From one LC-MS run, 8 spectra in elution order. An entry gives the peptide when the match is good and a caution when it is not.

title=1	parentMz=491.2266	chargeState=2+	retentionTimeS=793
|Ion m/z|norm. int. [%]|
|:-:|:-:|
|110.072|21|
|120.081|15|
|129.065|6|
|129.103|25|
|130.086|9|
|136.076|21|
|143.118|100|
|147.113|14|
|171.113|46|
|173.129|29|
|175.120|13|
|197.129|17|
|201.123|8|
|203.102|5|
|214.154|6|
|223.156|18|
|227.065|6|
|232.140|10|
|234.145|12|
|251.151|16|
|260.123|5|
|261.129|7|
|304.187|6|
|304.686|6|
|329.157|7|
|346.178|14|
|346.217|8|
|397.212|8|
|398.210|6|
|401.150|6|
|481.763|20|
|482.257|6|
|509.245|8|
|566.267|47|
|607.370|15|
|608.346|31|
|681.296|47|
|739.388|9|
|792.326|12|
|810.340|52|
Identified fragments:
175.120,y1 +R
232.140,y2 +G
346.178,y3 +N
509.245,y4 +Y
566.267,y5 +G
681.296,y6 +D
810.340,y7 +E
171.113,b2 +GL
329.157,y3-NH3
792.326,y7-H2O
143.118,a2
136.076,immonium Y
Putative peptide: GLEDGYNGR picked at isotope +1, high, 99%
PTMs: none; Formula: C40H61N13O16; Calculated mass: 979.4359 Da; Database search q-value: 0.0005

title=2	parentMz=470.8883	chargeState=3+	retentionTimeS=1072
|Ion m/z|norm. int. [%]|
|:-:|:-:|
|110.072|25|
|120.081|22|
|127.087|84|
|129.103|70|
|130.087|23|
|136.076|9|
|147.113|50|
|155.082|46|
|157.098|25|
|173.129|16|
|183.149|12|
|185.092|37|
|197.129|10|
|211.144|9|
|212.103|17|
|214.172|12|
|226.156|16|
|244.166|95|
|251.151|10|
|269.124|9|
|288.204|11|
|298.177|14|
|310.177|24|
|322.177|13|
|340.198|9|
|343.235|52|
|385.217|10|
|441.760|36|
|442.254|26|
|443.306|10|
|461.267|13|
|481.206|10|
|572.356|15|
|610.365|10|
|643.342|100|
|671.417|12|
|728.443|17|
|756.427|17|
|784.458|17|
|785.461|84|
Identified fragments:
147.113,y1 +K
310.177,y2 +Y
251.151,b2 +HL
481.206,b4 +DD
129.103,y1-H2O
130.087,y1-NH3
110.072,immonium H
120.081,immonium F
136.076,immonium Y
Putative peptide: HLDDTEFKDYK, medium, 70%

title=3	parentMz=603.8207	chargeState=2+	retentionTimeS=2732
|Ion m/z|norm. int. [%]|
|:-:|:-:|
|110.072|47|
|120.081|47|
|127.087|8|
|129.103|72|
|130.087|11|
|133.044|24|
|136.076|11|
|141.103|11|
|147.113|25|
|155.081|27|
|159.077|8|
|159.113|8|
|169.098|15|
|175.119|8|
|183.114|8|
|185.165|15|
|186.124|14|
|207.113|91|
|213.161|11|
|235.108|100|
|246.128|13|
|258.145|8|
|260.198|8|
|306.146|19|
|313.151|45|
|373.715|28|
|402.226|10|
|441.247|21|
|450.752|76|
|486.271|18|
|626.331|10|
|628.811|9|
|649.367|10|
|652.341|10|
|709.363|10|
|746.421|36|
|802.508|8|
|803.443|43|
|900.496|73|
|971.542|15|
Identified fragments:
147.113,y1 +K
649.367,y6
746.421,y7 +P
373.715,y7 2+
803.443,y8 +G
402.226,y8 2+
900.496,y9 +P
450.752,y9 2+
971.542,y10 +A
486.271,y10 2+
235.108,b2 +SF
306.146,b3 +A
129.103,y1-H2O
130.087,y1-NH3
258.145,y2-NH3
207.113,a2
127.087,int PG-CO
141.103,int AP-CO
155.081,int PG
169.098,int AP
120.081,immonium F
Putative peptide: SFAPGPGFGIQK picked at isotope +1, high, 99%
PTMs: none; Formula: C57H84N14O15; Calculated mass: 1204.6241 Da; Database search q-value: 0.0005

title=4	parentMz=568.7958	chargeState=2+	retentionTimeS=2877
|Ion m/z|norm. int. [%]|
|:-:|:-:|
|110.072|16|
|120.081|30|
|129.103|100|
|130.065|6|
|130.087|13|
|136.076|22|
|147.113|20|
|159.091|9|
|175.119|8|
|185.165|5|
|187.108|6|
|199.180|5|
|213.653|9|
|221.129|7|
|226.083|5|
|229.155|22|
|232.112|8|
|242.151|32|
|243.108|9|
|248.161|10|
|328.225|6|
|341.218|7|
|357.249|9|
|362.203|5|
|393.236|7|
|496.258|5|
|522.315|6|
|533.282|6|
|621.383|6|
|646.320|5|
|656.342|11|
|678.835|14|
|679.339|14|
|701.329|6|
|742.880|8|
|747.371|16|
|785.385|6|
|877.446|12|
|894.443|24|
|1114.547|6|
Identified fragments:
147.113,y1 +K
357.249,y3 +PL
646.320,y5 +C[Carbamidomethyl]E
747.371,y6 +T
894.443,y7 +F
242.151,b3 +AGL
129.103,y1-H2O
130.087,y1-NH3
120.081,immonium F
Putative peptide: AGLFTC[Carbamidomethyl]EPLK picked at isotope +1, high, 99%
PTMs: carbamidomethylation on C6; Formula: C51H82N12O15S; Calculated mass: 1134.5743 Da; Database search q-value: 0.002

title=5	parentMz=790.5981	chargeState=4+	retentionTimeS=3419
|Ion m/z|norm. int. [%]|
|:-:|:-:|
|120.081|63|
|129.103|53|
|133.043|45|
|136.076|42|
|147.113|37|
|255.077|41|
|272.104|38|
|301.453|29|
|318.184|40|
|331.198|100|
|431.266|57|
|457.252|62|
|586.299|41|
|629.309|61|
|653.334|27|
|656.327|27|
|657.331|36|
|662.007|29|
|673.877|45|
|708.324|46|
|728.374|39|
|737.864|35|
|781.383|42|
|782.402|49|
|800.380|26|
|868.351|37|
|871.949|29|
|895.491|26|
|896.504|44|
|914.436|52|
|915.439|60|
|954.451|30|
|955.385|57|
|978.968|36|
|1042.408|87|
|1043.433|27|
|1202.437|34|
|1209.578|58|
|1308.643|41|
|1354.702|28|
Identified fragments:
147.113,y1 +K
331.198,y3 +PS
708.324,y6 +FDD
868.351,y7 +C[Carbamidomethyl]
955.385,y8 +S
1042.408,y9 +S
1202.437,y10 +C[Carbamidomethyl]
629.309,b16 3+
978.968,b17 2+ +A
129.103,y1-H2O
120.081,immonium F
133.043,immonium C(cam)
Putative peptide: LPM[Oxidation]PNLKDELHHSGWNAC[Carbamidomethyl]SSC[Carbamidomethyl]FDDPSK picked at isotope +1, low, 50%; alternatively LPM[Oxidation]PN[Deamidated]LKDELHHSGWNAC[Carbamidomethyl]SSC[Carbamidomethyl]FDDPSK, very low, 15%; alternatively LPMPNLKDELHHSGW[Oxidation]NAC[Carbamidomethyl]SSC[Carbamidomethyl]FDDPSK picked at isotope +1, very low, 10%

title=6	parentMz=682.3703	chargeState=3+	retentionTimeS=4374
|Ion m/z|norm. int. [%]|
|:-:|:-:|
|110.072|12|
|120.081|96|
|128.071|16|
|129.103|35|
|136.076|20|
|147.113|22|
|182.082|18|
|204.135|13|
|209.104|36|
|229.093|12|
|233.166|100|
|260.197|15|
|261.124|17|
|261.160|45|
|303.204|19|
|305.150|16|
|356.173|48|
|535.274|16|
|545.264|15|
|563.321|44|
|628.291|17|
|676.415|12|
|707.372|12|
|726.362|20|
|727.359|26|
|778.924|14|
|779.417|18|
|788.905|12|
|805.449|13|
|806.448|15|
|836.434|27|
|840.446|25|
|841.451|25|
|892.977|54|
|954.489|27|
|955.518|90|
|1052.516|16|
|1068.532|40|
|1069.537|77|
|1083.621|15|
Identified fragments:
147.113,y1 +K
260.197,y2 +L
955.518,y8
1083.621,y9 +K
778.924,y14 2+
836.434,y15 2+ +D
892.977,y16 2+ +I
261.160,b2 +FL
129.103,y1-H2O
841.451,y7-NH3
233.166,a2
120.081,immonium F
Putative peptide: FLIDGSESIKPPSWDILK, fairly high, 90%
PTMs: none; Formula: C96H149N21O28; Calculated mass: 2044.0881 Da; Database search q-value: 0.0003

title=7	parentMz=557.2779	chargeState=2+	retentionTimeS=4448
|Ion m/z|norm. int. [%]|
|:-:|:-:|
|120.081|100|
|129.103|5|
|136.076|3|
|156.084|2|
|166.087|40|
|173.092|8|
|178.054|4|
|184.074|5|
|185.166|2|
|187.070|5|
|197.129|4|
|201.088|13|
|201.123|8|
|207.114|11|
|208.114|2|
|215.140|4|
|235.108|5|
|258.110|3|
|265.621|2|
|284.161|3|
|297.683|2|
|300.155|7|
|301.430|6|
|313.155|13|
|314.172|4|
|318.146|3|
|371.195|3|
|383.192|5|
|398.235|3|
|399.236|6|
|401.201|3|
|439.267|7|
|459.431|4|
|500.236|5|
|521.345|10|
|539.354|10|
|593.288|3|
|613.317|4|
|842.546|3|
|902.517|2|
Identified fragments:
166.087,y1 +F
313.155,y2 +F
201.088,b2 +AE
314.172,b3 +L
371.195,b4 +G
500.236,b5 +E
613.317,b6 +L
173.092,a2
187.070,int GE
197.129,int LT-H2O
207.114,int SF-CO
215.140,int LT
235.108,int SF
300.155,int ELG
401.201,int GELT
120.081,immonium F
Putative peptide: AELGELTSFF, high, 99%
PTMs: none; Formula: C52H76N10O17; Calculated mass: 1112.5390 Da; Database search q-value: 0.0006

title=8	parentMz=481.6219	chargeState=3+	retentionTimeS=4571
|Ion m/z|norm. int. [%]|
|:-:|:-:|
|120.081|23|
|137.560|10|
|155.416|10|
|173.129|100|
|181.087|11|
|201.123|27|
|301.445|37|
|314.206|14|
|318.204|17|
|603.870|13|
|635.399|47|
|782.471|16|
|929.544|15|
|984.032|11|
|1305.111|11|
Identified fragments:
635.399,y5
318.204,y5 2+
782.471,y6 +F
929.544,y7 +F
201.123,b2 +SI
173.129,a2
314.206,int ISL
120.081,immonium F
Putative peptide: SISLIFFPILHR, fairly high, 90%
PTMs: none; Formula: C71H111N17O15; Calculated mass: 1441.8446 Da; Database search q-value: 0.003

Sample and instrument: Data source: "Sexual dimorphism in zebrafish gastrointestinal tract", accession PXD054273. Sampled organism(s): Danio rerio. Sample conditions: material: gastrointestinal tract. The peptides come from proteins digested with trypsin. Peptides were fragmented with HCD and the spectra were recorded on Q Exactive HF.